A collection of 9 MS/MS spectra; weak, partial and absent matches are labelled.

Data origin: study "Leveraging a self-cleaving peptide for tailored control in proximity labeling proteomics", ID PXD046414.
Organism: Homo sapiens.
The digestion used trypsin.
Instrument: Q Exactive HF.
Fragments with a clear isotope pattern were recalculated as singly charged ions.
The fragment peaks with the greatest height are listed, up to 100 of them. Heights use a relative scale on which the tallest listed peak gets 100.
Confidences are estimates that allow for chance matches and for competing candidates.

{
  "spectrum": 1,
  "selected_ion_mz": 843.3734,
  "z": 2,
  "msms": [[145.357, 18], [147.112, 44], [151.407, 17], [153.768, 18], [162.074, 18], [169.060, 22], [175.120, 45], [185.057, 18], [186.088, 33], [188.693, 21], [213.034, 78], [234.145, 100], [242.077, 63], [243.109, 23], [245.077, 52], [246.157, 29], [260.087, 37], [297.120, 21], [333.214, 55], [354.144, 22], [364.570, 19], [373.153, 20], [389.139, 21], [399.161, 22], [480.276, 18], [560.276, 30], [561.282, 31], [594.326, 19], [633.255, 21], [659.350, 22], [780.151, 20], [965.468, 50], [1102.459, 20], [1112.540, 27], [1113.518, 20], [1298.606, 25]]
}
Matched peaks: [(147.11, "y1"), (234.15, "y2"), (242.08, "b3-18"), (260.09, "b3"), (333.21, "y3"), (480.28, "y4"), (594.33, "y5"), (965.47, "y8"), (1112.54, "y9")]
Best candidate: GSDEGQFNEQNFVSK
Match confidence: 0.99
Mass error: -0.4 ppm; From protein: 3-oxoacyl-[acyl-carrier-protein] synthase, mitochondrial (OXSM, Q9NWU1)

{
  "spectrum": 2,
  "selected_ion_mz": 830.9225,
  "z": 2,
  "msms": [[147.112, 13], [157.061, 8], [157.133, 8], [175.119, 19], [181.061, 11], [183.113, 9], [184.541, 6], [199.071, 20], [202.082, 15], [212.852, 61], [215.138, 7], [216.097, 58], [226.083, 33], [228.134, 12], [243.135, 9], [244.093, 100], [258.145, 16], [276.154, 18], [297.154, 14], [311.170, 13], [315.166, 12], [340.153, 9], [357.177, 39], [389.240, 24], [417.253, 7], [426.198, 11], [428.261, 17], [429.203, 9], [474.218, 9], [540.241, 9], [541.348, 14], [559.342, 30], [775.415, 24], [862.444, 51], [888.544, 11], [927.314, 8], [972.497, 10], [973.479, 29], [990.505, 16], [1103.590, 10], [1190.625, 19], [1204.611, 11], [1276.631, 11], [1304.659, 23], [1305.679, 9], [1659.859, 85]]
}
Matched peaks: [(147.11, "y1"), (202.08, "int NS"), (215.14, "int EI-28"), (216.10, "a2"), (226.08, "b2-18"), (228.13, "int IN"), (243.14, "int EI"), (244.09, "b2"), (258.15, "y2-18"), (276.15, "y2"), (297.15, "int INS-18"), (315.17, "int INS"), (340.15, "b3-17"), (357.18, "b3"), (389.24, "y3"), (540.24, "b5-18"), (559.34, "y5"), (775.42, "y7"), (862.44, "y8"), (972.50, "y9-18"), (973.48, "y9-17"), (990.51, "y9"), (1103.59, "y10"), (1190.63, "y11"), (1304.66, "y12")]
Best candidate: NEINSLQSSEGLLEK
Match confidence: 0.99
Mass error: -0.7 ppm; From protein: Mediator of RNA polymerase II transcription subunit 17 (MED17, Q9NVC6)

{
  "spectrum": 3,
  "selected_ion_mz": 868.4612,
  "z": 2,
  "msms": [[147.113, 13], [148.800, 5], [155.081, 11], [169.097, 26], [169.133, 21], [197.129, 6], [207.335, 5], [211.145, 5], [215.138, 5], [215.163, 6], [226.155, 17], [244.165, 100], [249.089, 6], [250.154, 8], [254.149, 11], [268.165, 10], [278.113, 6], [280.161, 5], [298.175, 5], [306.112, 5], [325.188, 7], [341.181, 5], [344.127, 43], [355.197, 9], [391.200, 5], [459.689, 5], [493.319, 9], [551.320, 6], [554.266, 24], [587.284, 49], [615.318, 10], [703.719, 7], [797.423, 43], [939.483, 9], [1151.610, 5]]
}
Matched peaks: [(147.11, "y1"), (155.08, "int GP"), (169.10, "b2"), (169.13, "int PV-28"), (197.13, "int PV"), (211.15, "int LP"), (226.16, "y2-18"), (244.17, "y2"), (249.09, "int TM[+15.9949]"), (250.15, "b3-18"), (254.15, "int PVG"), (268.17, "b3"), (298.18, "int PVT"), (306.11, "int TM[+15.9949]G"), (325.19, "b4"), (341.18, "y3-18"), (344.13, "int PMD"), (355.20, "int GPVT"), (551.32, "int PVGPVT"), (554.27, "int PLPMD"), (587.28, "y5"), (615.32, "int PVTM[+15.9949]GL"), (797.42, "y7"), (1151.61, "y11-64")]
Best candidate: APVGPVTM[+15.9949]GLPLPMDPK
Match confidence: 0.90
Mass error: +1.7 ppm; From protein: Nuclear receptor corepressor 2 (NCOR2, Q9Y618)

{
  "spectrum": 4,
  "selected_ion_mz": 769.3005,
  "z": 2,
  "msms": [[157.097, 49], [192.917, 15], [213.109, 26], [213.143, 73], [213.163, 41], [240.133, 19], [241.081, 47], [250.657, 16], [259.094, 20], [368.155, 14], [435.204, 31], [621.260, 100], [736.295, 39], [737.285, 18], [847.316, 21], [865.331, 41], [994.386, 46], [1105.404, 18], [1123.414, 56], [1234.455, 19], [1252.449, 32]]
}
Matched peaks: [(157.10, "b2"), (241.08, "int EE-18"), (259.09, "int EE"), (435.20, "y3"), (621.26, "y5"), (736.30, "y6"), (847.32, "y7-18"), (865.33, "y7"), (994.39, "y8"), (1105.40, "y9-18"), (1123.41, "y9"), (1234.46, "b11"), (1252.45, "y10")]
Best candidate: GVEEEEEDGEMRE
Match confidence: 0.99
Mass error: -1.4 ppm; From protein: Small nuclear ribonucleoprotein F (SNRPF, P62306)

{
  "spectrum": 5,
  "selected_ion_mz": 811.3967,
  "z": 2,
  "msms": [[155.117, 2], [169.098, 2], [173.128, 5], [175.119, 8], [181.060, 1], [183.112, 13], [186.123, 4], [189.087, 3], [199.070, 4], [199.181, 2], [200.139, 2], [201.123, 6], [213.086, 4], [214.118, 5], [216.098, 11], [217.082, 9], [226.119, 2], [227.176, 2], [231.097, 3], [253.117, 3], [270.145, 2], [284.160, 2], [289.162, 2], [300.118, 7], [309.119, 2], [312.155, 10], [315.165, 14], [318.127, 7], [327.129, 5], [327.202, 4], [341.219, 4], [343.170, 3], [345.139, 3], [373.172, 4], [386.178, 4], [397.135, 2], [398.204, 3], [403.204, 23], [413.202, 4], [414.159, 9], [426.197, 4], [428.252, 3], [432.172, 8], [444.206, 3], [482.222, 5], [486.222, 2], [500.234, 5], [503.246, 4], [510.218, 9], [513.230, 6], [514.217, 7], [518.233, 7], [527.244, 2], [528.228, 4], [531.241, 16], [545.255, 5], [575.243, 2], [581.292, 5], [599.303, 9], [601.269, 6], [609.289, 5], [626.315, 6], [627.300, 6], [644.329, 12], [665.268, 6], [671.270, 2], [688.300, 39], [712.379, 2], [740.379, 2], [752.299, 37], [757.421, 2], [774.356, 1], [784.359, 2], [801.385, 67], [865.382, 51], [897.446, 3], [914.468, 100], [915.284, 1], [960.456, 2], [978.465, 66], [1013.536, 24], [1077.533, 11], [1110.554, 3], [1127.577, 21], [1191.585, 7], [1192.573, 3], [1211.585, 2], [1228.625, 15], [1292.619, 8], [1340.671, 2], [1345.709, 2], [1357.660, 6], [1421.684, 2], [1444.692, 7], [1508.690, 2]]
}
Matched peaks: [(173.13, "a2"), (175.12, "y1"), (183.11, "b2-18"), (201.12, "b2"), (373.17, "b4"), (426.20, "b5-18"), (444.21, "b5"), (527.24, "b6-18"), (545.26, "b6"), (1077.53, "y8"), (1421.68, "y12")]
Best candidate: VTGDATFAYTKYER
Match confidence: 0.90
Mass error: +0.3 ppm; From protein: Dynein axonemal heavy chain 7 (DNAH7, Q8WXX0)

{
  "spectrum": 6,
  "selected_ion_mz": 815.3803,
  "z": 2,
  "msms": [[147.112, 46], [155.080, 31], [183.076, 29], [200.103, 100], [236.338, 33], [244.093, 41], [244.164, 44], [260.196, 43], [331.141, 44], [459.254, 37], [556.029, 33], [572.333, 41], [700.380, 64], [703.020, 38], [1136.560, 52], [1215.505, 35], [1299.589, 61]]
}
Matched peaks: [(147.11, "y1"), (183.08, "b2-17"), (200.10, "b2"), (260.20, "y2"), (331.14, "b3"), (1136.56, "y10"), (1215.51, "b11-18")]
Best candidate: QAMYSSTDTFTHLK
Match confidence: 0.90
Mass error: -2.7 ppm; From protein: Histone-lysine N-methyltransferase 2C (KMT2C, Q8NEZ4)

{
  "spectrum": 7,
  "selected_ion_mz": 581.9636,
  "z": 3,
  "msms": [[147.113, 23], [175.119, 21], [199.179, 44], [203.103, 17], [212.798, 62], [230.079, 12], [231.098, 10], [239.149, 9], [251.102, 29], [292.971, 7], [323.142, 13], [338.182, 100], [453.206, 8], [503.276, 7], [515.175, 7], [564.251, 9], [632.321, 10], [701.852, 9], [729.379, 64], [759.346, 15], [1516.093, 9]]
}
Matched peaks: [(147.11, "y1"), (199.18, "a2"), (503.28, "y4"), (632.32, "y5"), (701.85, "y12^2+"), (729.38, "y6"), (759.35, "b7")]
Best candidate: IIDNSSEQKPENELK
Match confidence: 0.90
Mass error: +0.2 ppm; From protein: Probable JmjC domain-containing histone demethylation protein 2C (JMJD1C, Q15652)

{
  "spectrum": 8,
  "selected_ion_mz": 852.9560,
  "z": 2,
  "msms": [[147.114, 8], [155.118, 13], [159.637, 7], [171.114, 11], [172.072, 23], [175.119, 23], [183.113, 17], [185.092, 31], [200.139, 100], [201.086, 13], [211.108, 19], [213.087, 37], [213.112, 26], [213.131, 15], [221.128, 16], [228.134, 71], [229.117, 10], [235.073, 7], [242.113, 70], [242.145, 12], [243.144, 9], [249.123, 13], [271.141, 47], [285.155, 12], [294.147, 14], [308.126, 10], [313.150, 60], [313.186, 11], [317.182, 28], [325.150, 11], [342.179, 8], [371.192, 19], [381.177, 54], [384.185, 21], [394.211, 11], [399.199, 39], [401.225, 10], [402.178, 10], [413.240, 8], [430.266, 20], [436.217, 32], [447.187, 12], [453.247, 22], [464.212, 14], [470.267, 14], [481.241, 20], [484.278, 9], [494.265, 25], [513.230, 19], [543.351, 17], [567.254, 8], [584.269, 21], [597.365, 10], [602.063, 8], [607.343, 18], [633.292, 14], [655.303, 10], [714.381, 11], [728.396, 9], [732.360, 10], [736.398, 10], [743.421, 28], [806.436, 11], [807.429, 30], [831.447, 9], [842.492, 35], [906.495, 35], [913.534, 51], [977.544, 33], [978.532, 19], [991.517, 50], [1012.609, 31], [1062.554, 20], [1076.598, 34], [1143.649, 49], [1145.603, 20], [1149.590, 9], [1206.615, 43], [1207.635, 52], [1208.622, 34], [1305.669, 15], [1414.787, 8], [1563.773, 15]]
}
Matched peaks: [(147.11, "y1"), (200.14, "a2"), (211.11, "b2-17"), (228.13, "b2"), (271.14, "int NGV"), (285.16, "int LNG"), (294.15, "y2"), (317.18, "y3-64"), (325.15, "b3-17"), (342.18, "b3"), (371.19, "int AVAE"), (381.18, "y3"), (399.20, "b4"), (402.18, "int NGVM"), (413.24, "int VAEL"), (430.27, "y4-64"), (481.24, "b5-17"), (494.27, "y4"), (543.35, "y5-64"), (607.34, "y5"), (736.40, "y6"), (807.43, "y7"), (906.50, "y8"), (913.53, "y9-64"), (977.54, "y9"), (1012.61, "y10-64"), (1076.60, "y10"), (1143.65, "y11-64"), (1207.64, "y11")]
Best candidate: NLNGVMVAVAELLSM[+15.9949]K
Match confidence: 0.99
Mass error: +1.4 ppm; From protein: Histone-lysine N-methyltransferase 2D (KMT2D, O14686)

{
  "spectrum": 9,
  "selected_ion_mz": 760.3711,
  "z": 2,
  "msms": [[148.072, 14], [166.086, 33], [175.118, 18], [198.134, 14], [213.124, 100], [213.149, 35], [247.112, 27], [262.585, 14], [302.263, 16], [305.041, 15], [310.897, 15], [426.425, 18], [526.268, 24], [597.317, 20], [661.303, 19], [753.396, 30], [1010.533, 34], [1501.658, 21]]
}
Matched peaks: [(175.12, "y1"), (247.11, "b2"), (661.30, "y6"), (753.40, "y8-64"), (1010.53, "y11-64")]
Best candidate: VM[+15.9949]AQGSIGVAPGM[+15.9949]NR
Match confidence: 0.60